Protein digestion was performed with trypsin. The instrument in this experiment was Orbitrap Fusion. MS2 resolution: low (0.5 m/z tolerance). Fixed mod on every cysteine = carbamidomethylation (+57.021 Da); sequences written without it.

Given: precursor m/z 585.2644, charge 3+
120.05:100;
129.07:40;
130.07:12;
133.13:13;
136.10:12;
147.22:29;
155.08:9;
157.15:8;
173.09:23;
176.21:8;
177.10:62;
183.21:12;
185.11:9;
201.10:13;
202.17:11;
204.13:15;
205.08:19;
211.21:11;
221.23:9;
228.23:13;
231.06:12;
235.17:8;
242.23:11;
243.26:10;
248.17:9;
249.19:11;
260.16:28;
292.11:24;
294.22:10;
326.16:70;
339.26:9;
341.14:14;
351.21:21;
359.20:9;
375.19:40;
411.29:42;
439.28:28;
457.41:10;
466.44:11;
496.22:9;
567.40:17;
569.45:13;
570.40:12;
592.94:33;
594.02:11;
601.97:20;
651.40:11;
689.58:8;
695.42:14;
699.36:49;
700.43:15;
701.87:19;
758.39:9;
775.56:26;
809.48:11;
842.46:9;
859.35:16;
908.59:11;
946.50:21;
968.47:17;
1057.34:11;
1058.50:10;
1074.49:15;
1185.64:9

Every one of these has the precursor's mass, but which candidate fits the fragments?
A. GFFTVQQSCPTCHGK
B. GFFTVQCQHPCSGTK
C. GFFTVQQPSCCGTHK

Which one? A, GFFTVQQSCPTCHGK.

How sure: 99%
Fragment annotation: Imm-F = 120.05 | y1-H2O = 129.07 | y1 = 147.22 | a2 = 177.10 | y2 = 204.13 | b2 = 205.08 | y3 = 341.14 | b8-H2O^2+ = 439.28 | y10-H2O^2+ = 592.94 | y10^2+ = 601.97 | y11^2+ = 651.40 | y6 = 699.36 | y6 isotope = 700.43 | y12^2+ = 701.87 | y13^2+ = 775.56 | y7 = 859.35 | y8 = 946.50 | y9 = 1074.49